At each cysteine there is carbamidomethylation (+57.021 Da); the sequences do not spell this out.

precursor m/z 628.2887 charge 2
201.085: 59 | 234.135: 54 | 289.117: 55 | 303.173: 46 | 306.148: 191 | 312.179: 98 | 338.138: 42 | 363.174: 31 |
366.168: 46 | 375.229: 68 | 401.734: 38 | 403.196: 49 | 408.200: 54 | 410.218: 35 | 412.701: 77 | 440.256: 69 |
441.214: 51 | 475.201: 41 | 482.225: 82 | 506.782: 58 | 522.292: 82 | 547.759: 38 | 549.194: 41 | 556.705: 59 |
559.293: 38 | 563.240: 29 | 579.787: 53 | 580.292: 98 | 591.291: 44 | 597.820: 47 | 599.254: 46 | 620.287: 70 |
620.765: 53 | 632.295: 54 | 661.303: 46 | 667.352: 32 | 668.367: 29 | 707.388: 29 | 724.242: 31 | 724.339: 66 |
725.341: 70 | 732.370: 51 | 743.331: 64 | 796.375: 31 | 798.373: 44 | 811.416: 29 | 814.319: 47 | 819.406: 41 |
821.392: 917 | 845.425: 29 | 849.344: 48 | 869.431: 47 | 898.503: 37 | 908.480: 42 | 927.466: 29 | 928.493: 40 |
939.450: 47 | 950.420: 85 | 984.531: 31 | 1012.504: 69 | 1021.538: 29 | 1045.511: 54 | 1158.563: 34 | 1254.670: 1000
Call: YAAEPPDAEHR
ID confidence: confident
Other candidates: nothing close
Source protein: Cation efflux family transporter (CCNA_03756, A0A0H3CFU7)
Neutral mass: 1254.563 Da
Order taken from the database: Y1-A3, P6-A8, H10-R11
Fragment matches: 821.392 (y7); 306.148 (b3); 312.179 (y2); 950.420 (y8); 724.339 (y6); 441.214 (y3)

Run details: Sample origin: Caulobacter vibrioides NA1000. Recorded for this sample: strain: NA1000; material: whole cells. Proteins were proteolysed with trypsin. The experiment used timsTOF Pro as its mass spectrometer.